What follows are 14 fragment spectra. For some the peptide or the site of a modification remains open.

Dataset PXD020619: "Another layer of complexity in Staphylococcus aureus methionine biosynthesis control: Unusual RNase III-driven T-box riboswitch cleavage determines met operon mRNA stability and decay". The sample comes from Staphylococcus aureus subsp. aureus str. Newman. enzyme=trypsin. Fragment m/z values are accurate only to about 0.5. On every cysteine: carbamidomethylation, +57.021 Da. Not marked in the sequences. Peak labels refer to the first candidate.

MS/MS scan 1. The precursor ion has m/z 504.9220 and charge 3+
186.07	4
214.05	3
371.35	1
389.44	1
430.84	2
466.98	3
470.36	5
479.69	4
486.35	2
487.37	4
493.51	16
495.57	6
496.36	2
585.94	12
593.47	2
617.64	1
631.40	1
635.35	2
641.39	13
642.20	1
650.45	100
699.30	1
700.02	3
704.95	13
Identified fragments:
ion	m/z
a2	186.07
b2	214.05
y11^3+	466.98
y9^2+	585.94
y10-H2O^2+	641.39
y10^2+	650.45
y11^2+	700.02
Top candidate: NVEYFTEMPVRK (90%)

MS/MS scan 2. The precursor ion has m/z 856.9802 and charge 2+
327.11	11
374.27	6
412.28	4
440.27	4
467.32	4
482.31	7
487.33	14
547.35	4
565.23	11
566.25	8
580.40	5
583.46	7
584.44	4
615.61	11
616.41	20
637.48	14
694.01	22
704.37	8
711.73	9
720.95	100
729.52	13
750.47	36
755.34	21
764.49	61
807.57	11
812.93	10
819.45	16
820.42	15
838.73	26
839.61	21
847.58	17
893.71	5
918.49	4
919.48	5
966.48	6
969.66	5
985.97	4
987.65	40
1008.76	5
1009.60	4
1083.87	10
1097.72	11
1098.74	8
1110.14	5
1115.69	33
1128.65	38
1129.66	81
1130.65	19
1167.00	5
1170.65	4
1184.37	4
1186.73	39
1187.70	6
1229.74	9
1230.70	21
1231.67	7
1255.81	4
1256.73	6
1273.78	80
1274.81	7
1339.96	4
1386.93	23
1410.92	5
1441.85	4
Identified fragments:
ion	m/z
y3	374.27
a4	412.28
b4	440.27
y4	487.33
b6-H2O	580.40
y5	616.41
y11^2+	637.48
y12^2+	694.01
y6	729.52
y13^2+	750.47
y14^2+	807.57
b9-H2O	966.48
y8-H2O	969.66
y8	987.65
b10 or y9-H2O	1097.72
y9	1115.69
y10	1186.73
y10 iso1	1187.70
y11-H2O	1255.81
y11-NH3	1256.73
y11	1273.78
y11 iso1	1274.81
y12	1386.93
b13	1410.92
Top candidate: VNLLSAQEEIELAKR (99%)

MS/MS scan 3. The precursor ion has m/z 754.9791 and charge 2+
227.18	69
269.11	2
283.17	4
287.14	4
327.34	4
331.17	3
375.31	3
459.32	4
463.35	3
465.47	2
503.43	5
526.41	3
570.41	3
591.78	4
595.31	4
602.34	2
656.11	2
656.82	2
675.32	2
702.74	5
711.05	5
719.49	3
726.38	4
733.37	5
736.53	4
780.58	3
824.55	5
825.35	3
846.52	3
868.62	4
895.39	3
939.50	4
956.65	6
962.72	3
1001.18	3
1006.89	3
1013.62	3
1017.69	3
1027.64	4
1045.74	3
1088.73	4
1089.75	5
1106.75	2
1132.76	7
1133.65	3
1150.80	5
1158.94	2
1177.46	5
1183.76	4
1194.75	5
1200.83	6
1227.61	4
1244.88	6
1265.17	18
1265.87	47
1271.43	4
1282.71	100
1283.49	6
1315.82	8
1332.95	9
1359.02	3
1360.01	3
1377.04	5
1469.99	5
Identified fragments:
ion	m/z
b2	227.18
b7-H2O	780.58
b8	895.39
b10-H2O	1132.76
b10	1150.80
y10	1183.76
y11-NH3	1265.87
y11	1282.71
Top candidate: IIVETNKPVRLVK (80%); LLVETNKPVRLVK (10%)
The sequence fits with Ile and with Leu.

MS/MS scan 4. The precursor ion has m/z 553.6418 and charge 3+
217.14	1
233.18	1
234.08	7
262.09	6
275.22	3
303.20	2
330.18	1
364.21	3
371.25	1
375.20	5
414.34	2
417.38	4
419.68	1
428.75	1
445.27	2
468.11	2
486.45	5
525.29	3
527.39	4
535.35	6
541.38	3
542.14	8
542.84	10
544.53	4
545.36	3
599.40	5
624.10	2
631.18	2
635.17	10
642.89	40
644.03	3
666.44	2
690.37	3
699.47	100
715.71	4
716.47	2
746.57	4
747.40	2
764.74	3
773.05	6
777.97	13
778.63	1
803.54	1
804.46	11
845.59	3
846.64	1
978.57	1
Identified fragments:
ion	m/z
a2	234.08
b2	262.09
y2	275.22
y7^2+	364.21
b3	375.20
y4	417.38
y9^2+	486.45
y10^2+	542.84
y11^2+	599.40
y12^2+	642.89
y13^2+	699.47
y14^2+	773.05
Top candidate: NFISLLDEPNVAAKK (99%)

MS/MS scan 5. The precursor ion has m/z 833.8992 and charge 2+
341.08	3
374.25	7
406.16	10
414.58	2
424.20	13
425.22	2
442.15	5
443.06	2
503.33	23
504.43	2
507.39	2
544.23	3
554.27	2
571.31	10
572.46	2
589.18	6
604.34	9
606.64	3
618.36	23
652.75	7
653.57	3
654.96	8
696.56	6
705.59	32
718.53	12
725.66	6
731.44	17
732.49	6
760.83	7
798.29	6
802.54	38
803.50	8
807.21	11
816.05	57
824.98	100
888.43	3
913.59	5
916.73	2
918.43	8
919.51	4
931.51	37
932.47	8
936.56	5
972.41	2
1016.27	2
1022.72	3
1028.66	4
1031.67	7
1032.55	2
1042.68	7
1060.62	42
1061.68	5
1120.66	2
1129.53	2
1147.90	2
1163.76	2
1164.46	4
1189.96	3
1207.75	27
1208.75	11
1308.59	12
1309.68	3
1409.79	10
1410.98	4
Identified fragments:
ion	m/z
b3-H2O	341.08
y3	374.25
b4-H2O	442.15
y4	503.33
y4 iso1	504.43
b5-H2O	589.18
y10^2+	604.34
y5	618.36
y11^2+	654.96
y12^2+	705.59
b6-H2O	718.53
y6	731.44
y6 iso1	732.49
y7	802.54
y7 iso1	803.50
precursor-H2O^2+	824.98
y8-H2O	913.59
b8-H2O	918.43
y8	931.51
y8 iso1	932.47
b8	936.56
y9-H2O	1042.68
y9	1060.62
y9 iso1	1061.68
b10	1164.46
y10	1207.75
y10 iso1	1208.75
y11	1308.59
y11 iso1	1309.68
y12	1409.79
y12 iso1	1410.98
Top candidate: EQTTFEEALDEAKR (99%)

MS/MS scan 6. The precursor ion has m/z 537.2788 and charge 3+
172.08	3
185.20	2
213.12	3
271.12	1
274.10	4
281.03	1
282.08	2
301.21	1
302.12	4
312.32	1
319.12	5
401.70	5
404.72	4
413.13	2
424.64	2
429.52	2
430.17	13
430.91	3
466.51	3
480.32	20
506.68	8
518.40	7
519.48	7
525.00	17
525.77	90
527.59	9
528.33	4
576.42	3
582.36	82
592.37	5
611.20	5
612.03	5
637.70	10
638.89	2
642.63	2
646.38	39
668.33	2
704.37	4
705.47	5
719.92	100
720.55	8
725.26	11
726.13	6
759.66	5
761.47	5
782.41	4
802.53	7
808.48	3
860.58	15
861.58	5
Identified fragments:
ion	m/z
b2	172.08
b3-NH3	302.12
b3	319.12
b4-NH3	430.17
y8-H2O^2+ or y12^3+	480.32
y9^2+	525.00
y10^2+	582.36
y11-H2O^2+ or y11-NH3^2+	637.70
y11^2+	646.38
y12^2+	719.92
Top candidate: GNFQDAEAFELLKK (90%)

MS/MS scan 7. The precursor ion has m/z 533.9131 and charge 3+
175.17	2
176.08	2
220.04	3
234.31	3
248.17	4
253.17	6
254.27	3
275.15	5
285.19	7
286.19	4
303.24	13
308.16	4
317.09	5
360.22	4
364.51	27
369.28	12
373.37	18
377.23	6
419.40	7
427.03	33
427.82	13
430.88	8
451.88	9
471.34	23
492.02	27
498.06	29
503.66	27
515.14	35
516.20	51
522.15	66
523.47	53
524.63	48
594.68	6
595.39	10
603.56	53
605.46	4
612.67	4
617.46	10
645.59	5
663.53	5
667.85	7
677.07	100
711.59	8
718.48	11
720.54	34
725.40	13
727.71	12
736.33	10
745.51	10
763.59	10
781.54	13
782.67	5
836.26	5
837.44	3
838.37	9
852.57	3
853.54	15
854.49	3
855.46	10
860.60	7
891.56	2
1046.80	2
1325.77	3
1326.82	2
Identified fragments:
ion	m/z
a2	220.04
b2	248.17
y2	275.15
y6-H2O^2+ or y6-NH3^2+	364.51
y6^2+	373.37
b3-H2O	377.23
y7^2+	430.88
y11^3+	451.88
b8^2+	492.02
y9^2+	523.47
y10^2+	603.56
y5	617.46
b11^2+	663.53
y11-H2O^2+	667.85
y11^2+	677.07
y12-H2O^2+	711.59
b12-H2O^2+	718.48
y12^2+	720.54
b12^2+	727.71
y6	745.51
b7	855.46
y7	860.60
Top candidate: CSFCGKDQDQVKK (99%)

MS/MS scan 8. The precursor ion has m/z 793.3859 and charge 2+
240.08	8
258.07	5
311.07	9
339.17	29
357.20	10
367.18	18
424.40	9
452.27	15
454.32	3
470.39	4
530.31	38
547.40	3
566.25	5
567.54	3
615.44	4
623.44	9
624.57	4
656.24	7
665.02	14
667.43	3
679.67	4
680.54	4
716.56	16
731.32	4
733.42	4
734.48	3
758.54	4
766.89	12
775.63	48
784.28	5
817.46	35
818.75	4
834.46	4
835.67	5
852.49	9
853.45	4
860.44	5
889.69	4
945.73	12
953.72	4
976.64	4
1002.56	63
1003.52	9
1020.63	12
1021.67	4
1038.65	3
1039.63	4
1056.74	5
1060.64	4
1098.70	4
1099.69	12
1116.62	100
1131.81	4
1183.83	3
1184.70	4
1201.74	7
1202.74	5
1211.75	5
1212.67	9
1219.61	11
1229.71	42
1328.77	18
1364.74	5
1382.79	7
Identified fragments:
ion	m/z
b2	258.07
b3-H2O	339.17
b3	357.20
y3	367.18
b4-H2O	452.27
b4	470.39
y4	530.31
y10^2+	615.44
b6-H2O	623.44
b6-H2O iso1	624.57
y11^2+	665.02
y5	716.56
y6	817.46
b8-H2O	852.49
y7	945.73
y8	1002.56
y8 iso1	1003.52
b9-H2O	1038.65
b9-NH3	1039.63
b9	1056.74
y9-H2O	1098.70
y9	1116.62
b10-H2O	1201.74
y10-H2O	1211.75
y10-NH3	1212.67
b10	1219.61
y10	1229.71
y11	1328.77
b11-H2O	1364.74
b11	1382.79
Top candidate: EQVINGQTWYYGK (99%)

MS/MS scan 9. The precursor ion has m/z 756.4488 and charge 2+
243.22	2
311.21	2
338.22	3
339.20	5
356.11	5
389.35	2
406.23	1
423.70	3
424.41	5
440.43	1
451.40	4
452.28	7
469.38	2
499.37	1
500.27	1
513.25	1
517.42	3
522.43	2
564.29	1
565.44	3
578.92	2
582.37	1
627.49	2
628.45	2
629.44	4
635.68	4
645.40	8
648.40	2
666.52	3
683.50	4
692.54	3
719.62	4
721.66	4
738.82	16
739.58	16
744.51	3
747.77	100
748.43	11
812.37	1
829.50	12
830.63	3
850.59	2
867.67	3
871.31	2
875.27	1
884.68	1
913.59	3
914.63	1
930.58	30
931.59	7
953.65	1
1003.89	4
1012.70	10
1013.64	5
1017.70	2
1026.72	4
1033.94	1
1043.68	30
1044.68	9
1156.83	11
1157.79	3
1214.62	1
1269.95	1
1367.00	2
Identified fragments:
ion	m/z
b2	243.22
b3-H2O	338.22
b3-NH3	339.20
b3	356.11
y3	389.35
b4-H2O	451.40
b4-NH3	452.28
b4	469.38
y4-H2O	499.37
y4	517.42
b5-NH3	565.44
b5	582.37
y5-H2O	627.49
y5	645.40
b6-NH3	666.52
y12^2+	692.54
precursor-H2O^2+	747.77
precursor-NH3^2+	748.43
y7	829.50
y7 iso1	830.63
b8-NH3	850.59
b8	867.67
y8-NH3	913.59
y8-NH3 iso1	914.63
y8	930.58
y8 iso1	931.59
y9-NH3	1026.72
y9	1043.68
y9 iso1	1044.68
y10	1156.83
y10 iso1	1157.79
Top candidate: QNLIITAIQQNKK (99%)

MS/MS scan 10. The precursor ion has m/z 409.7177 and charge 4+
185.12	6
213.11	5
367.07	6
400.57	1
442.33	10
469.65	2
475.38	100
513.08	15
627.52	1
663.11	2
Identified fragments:
ion	m/z
b2	213.11
y6^2+	367.07
y11^3+	442.33
y12^3+	475.38
y13^3+	513.08
Top candidate: VLVADKYDLSYHGR (90%)

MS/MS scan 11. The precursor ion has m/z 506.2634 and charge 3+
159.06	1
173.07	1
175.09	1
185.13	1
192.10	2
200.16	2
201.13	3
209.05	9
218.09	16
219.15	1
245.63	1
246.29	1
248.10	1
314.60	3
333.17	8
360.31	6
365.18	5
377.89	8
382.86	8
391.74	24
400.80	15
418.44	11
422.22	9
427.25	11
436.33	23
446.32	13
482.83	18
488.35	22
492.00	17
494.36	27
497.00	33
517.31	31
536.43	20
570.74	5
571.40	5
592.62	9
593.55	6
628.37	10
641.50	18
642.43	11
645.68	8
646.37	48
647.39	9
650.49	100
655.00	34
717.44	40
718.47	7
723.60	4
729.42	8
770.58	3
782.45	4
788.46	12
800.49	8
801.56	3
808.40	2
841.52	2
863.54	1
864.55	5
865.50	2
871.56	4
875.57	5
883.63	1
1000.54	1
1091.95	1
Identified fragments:
ion	m/z
y2-H2O	200.16
y2-NH3	201.13
b2	209.05
y2	218.09
y3	333.17
b7^2+	365.18
b8-H2O^2+	391.74
b8^2+	400.80
b9-H2O^2+	427.25
b9^2+	436.33
y4	446.32
y14^3+	482.83
b10-H2O^2+	492.00
y5	517.31
b11^2+	536.43
b5	571.40
y6-H2O	628.37
b13-H2O^2+	641.50
y6	646.37
y6 iso1	647.39
b13^2+	650.49
y13^2+	655.00
y7	717.44
y7 iso1	718.47
y14^2+	723.60
b7	729.42
b8-H2O	782.45
y8	788.46
b8	800.49
b8 iso1	801.56
b9	871.56
y9	875.57
b10	1000.54
Top candidate: AHKFSASAAEAIDAK (99%)

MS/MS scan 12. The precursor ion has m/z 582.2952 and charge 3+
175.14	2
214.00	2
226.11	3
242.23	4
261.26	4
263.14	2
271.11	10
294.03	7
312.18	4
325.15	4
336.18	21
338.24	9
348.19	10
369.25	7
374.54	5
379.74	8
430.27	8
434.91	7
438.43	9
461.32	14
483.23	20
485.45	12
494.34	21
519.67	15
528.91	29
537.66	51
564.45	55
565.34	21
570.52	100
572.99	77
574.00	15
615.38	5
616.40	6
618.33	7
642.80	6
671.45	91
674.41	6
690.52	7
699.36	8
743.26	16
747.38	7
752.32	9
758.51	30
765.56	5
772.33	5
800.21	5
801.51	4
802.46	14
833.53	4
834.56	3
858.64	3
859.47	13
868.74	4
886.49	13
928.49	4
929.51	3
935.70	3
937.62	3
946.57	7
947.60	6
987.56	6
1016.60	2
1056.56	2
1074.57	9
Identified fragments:
ion	m/z
b2	242.23
y2	261.26
b3-NH3	312.18
y6^2+	336.18
y3	348.19
y7^2+	379.74
b8^2+	430.27
y4	461.32
b9-H2O^2+	485.45
b9^2+	494.34
b10-H2O^2+	528.91
b10^2+	537.66
y6	671.45
b6	674.41
b13^2+	699.36
b14^2+ or y14-H2O^2+	743.26
y14^2+	752.32
y7	758.51
b8	859.47
y8	886.49
b9	987.56
b10	1074.57
Top candidate: LKSDDDGQQSPILSNK (99%)

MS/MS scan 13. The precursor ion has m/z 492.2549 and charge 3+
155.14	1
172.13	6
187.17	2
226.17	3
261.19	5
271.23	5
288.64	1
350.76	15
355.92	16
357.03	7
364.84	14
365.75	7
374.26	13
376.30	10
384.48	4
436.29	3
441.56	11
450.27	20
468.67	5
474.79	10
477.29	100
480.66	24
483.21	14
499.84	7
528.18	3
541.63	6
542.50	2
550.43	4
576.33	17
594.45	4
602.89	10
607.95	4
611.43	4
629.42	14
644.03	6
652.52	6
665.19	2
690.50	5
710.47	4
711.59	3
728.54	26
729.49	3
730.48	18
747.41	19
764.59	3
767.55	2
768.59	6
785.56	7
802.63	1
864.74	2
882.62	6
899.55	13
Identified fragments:
ion	m/z
b2	172.13
y2	261.19
b3	271.23
b7-H2O^2+	355.92
b7^2+	364.84
y7^2+	374.26
y3	376.30
b9-H2O^2+	441.56
b9^2+	450.27
y4	477.29
b10^2+	499.84
b11^2+	550.43
y5	576.33
y11^2+	602.89
b12^2+	607.95
b6-H2O	611.43
b6	629.42
y12^2+	652.52
y6	690.50
b7-H2O	710.47
b7	728.54
b7 iso1	729.49
y7	747.41
b8	785.56
b9	899.55
Top candidate: GNVKETVGNVTDNK (99%)

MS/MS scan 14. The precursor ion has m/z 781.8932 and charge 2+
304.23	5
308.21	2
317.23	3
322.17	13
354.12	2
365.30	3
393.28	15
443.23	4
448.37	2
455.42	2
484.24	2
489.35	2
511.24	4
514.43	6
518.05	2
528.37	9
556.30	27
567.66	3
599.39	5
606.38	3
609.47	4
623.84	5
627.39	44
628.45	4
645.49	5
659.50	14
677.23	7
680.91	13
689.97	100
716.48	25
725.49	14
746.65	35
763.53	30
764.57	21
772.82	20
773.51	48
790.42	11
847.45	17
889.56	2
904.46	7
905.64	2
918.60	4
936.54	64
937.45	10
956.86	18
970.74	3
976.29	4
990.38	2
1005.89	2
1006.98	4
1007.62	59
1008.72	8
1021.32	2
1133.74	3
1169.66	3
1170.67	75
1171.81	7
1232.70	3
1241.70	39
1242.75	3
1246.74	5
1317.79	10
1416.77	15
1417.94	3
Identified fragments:
ion	m/z
b3-H2O	304.23
y3	317.23
b3	322.17
a4	365.30
b4	393.28
y4	448.37
a5	528.37
b5	556.30
a6	599.39
b6-H2O	609.47
b6	627.39
b6 iso1	628.45
y6	659.50
y13^2+	689.97
y7	716.48
y14^2+	725.49
precursor-H2O^2+	772.82
y8	773.51
b7	790.42
b8	847.45
b9	904.46
b9 iso1	905.64
y9-H2O	918.60
y9	936.54
y9 iso1	937.45
y10	1007.62
y10 iso1	1008.72
y11	1170.67
y11 iso1	1171.81
y12	1241.70
y12 iso1	1242.75
b12	1246.74
b13	1317.79
b14	1416.77
b14 iso1	1417.94
Top candidate: IAHAYAYGGPNMAVK (99%)